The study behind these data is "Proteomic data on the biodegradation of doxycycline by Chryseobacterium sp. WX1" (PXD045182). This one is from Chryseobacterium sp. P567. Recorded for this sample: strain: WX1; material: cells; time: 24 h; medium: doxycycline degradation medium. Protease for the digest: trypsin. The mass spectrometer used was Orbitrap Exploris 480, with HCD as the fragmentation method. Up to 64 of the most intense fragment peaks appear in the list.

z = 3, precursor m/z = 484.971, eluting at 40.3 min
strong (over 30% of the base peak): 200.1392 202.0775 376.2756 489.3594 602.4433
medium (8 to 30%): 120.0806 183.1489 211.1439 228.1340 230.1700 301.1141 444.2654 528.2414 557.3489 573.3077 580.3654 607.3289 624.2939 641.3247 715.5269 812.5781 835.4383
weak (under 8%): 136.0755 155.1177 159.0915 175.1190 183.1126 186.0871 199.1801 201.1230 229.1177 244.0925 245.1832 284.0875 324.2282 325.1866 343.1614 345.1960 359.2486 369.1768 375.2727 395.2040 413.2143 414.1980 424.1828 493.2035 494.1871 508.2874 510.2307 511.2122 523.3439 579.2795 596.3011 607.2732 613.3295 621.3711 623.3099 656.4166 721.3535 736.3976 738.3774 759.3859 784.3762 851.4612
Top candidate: NLGQDLPILLK[+229.1629] 99%
Mods: a TMT 6/10/11-plex tag on K11
Formula: C64[13C]4H118N15[15N]O18
Share of listed intensity explained: 70%
Backbone bonds with an ion: 8 of 10
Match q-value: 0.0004
Identified fragments:
183.1489 int LP-CO
186.0871 int GQ
200.1392 a2
201.1230 int DL-CO
211.1439 int LP
228.1340 b2
229.1177 int DL
230.1700 cleaved tag
244.0925 int QD
245.1832 y2^2
301.1141 int GQD
324.2282 int LPI
359.2486 y1-NH3
376.2756 y1
395.2040 b4-H2O
413.2143 b4
414.1980 int LGQD
489.3594 y2
510.2307 b5-H2O
511.2122 b5-NH3
528.2414 b5
602.4433 y3
613.3295 a6
623.3099 b6-H2O
624.2939 b6-NH3
641.3247 b6
715.5269 y4
721.3535 b7-NH3
738.3774 b7
812.5781 y5
851.4612 b8